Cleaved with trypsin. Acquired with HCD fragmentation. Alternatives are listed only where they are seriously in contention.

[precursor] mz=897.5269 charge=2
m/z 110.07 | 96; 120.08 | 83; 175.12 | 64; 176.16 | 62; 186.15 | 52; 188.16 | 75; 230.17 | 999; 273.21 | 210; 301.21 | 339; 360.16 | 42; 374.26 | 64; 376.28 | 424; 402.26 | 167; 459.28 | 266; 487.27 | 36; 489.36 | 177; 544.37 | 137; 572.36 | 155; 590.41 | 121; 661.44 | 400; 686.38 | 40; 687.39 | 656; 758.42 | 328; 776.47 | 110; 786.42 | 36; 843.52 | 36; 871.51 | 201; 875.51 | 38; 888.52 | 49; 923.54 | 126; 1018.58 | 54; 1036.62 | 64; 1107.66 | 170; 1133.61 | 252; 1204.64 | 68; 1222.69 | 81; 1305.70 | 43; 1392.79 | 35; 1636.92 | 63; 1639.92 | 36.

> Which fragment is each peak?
[(376.28, "y1"), (489.36, "y2"), (590.41, "y3"), (661.44, "y4"), (776.47, "y5"), (923.54, "y6"), (1036.62, "y7"), (1107.66, "y8"), (1222.69, "y9"), (1392.79, "y11"), (301.21, "b1"), (402.26, "b2"), (459.28, "b3"), (572.36, "b4"), (687.39, "b5"), (758.42, "b6"), (871.51, "b7"), (1018.58, "b8"), (1133.61, "b9"), (1204.64, "b10"), (1305.70, "b11"), (273.21, "a1"), (374.26, "a2"), (544.37, "a4"), (888.52, "precursor-H2O 2+"), (120.08, "imm(F)"), (230.17, "cleaved tag")]

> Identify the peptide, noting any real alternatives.
(+229.16)-ATGIDALFDATLK(+229.16)
Match probability: 98%

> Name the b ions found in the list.
b1, b2, b3, b4, b5, b6, b7, b8, b9, b10 and b11.

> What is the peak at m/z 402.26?
The signal at m/z 402.26 is annotated b2: the first 2 residues (AT), charge 1+.

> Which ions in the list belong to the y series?
y1, y2, y3, y4, y5, y6, y7, y8, y9 and y11.

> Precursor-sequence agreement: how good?
m/z (calc) = 897.5243; error = +2.9 ppm.